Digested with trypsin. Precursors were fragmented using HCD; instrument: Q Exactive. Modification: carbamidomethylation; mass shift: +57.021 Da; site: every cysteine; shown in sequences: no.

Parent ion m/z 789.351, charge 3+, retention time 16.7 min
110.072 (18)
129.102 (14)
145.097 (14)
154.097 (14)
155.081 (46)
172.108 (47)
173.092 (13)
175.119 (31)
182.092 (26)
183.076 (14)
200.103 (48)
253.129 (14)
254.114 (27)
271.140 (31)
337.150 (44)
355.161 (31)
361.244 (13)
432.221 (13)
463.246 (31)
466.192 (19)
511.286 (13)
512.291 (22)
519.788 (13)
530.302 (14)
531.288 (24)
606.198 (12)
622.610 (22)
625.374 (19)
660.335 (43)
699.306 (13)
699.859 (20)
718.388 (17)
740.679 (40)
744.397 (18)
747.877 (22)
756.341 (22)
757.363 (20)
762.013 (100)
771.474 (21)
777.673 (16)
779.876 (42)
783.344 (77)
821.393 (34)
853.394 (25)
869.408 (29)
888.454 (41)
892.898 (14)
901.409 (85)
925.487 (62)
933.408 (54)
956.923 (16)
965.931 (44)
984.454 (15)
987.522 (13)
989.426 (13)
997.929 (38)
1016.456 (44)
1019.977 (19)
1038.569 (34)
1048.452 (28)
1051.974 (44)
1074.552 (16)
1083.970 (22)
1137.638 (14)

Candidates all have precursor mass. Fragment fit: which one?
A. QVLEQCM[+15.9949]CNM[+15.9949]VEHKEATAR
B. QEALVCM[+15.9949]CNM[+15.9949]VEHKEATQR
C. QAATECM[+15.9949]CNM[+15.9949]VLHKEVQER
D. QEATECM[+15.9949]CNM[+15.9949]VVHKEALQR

Answer: C

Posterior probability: 99%
Matched peaks:
mz,ion
901.41,y14-CH4SO^2+
783.34,p-H2O^3+
925.49,y7
933.41,y14^2+
200.10,b2
172.11,a2
155.08,int. AT-H2O
1016.46,y16-CH4SO^2+
965.93,y15-CH4SO^2+
1051.97,y17-CH4SO^2+
660.34,y5
779.88,y12^2+
997.93,y15^2+
821.39,y13-CH4SO^2+
1038.57,y8
355.16,b4-NH3
463.25,y7^2+
271.14,b3
175.12,y1
1048.45,y16^2+
254.11,b3-NH3
182.09,b2-H2O
853.39,y13^2+
531.29,y4
1083.97,y17^2+
747.88,y12-CH4SO^2+
699.86,y11^2+
110.07,immonium H
183.08,b2-NH3
1137.64,y9
145.10,int. AT-CO
253.13,b3-H2O
173.09,int. AT
699.31,y16^3+
519.79,y8^2+
432.22,y3
989.43,y15-NH3^2+